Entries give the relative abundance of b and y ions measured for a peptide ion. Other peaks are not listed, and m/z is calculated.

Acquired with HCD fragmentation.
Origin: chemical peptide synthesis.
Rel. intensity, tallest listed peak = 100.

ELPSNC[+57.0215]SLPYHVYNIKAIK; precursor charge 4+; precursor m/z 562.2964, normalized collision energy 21
668.684 [100] [y17 3+]
243.134 [12] [b2]
673.385 [10] [y11 2+]
569.308 [5] [y14 3+]
449.259 [5] [y11 3+]
636.333 [4] [y16 3+]
607.322 [3] [y15 3+]
773.443 [2] [y13 2+]
515.964 [2] [y13 3+]
541.262 [1] [b5]
706.379 [1] [y18 3+]
853.458 [1] [y14 2+]
147.113 [1] [y1]
486.954 [1] [y12 3+]

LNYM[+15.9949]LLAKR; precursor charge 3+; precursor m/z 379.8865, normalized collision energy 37
600.419 [100] [y5]
487.335 [85] [y4]
175.119 [85] [y1]
374.251 [71] [y3]
303.214 [16] [y2]
228.134 [12] [b2]
747.455 [10] [y6]
244.171 [5] [y4 2+]
391.198 [5] [b3]
300.713 [4] [y5 2+]
455.763 [2] [y7 2+]
187.629 [1] [y3 2+]
538.233 [1] [b4]
152.111 [1] [y2 2+]
512.784 [1] [y8 2+]

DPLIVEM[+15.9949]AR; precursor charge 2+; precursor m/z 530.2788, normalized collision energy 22
621.302 [100] [y5]
326.171 [74] [b3]
439.255 [42] [b4]
734.387 [37] [y6]
522.234 [28] [y4]
213.087 [12] [b2]
472.765 [12] [y8 2+]
538.324 [12] [b5]
847.471 [9] [y7]
424.239 [8] [y7 2+]
393.191 [5] [y3]
246.156 [2] [y2]
667.366 [2] [b6]
175.119 [2] [y1]
367.697 [1] [y6 2+]
814.401 [1] [b7]
885.439 [1] [b8]
311.155 [1] [y5 2+]

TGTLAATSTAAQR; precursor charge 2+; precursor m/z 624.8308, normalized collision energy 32
805.416 [100] [y8]
876.453 [82] [y9]
734.379 [64] [y7]
633.331 [37] [y6]
260.124 [36] [b3]
989.537 [16] [y10]
546.299 [13] [y5]
175.119 [13] [y1]
159.076 [10] [b2]
444.245 [8] [b5]
445.252 [8] [y4]
374.215 [7] [y3]
373.208 [6] [b4]
515.282 [6] [b6]
303.178 [4] [y2]